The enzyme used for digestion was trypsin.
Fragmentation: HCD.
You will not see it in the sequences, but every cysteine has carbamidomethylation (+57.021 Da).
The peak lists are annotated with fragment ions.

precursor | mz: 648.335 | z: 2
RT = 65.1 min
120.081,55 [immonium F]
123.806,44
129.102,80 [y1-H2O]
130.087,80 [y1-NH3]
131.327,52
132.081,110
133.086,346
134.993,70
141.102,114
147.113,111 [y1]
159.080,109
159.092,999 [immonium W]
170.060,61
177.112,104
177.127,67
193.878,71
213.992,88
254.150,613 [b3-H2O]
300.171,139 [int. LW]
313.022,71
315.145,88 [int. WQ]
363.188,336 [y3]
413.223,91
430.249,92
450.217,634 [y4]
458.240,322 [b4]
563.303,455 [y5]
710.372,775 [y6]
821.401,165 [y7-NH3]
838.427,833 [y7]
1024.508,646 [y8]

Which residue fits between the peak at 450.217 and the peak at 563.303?
The gap equals 113.086 and corresponds to leucine or isoleucine (L/I), which has a residue mass of 113.084.

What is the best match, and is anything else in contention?
ASLWQFLSSEK
Assignment confidence: very strong

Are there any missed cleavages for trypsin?
It has none.

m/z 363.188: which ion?
The annotation at m/z 363.188 is y3, which stands for the last 3 residues (SEK), charge 1+.

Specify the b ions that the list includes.
b4.